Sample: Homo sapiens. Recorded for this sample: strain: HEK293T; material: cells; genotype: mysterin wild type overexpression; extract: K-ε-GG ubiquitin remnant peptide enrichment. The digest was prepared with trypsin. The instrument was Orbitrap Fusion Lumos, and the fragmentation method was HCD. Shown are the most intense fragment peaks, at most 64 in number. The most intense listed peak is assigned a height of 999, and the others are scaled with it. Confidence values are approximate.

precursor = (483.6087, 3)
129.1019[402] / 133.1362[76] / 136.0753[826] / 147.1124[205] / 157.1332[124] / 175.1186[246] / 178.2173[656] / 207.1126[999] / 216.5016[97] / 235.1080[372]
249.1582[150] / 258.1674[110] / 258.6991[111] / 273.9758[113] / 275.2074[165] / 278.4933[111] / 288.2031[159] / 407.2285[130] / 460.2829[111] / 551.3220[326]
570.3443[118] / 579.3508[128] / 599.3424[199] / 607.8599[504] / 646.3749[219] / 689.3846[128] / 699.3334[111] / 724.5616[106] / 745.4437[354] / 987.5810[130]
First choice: AYINK[+114.0429]VEELKK, 0.99
Modifications: a diglycine remnant of ubiquitin on K5 | Elemental formula: C65H109N17O20 | Theoretical neutral mass: 1447.8035 Da | Error: +0.5 ppm | Explained intensity: 60% | Backbone bonds with an ion: 7 of 10 | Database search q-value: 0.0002 | Taxon: Homo sapiens | Precursor neutral mass: 1447.804 Da
Interpreted peaks: 129.10 is y1-H2O+ | 136.08 is Imm-Y | 147.11 is y1+ | 207.11 is a2+ | 235.11 is b2+ | 275.21 is y2+ | 599.34 is y9-NH3++ | 607.86 is y9++ | 646.37 is y5+ | 689.38 is y10++ | 745.44 is y6+ | 987.58 is y7+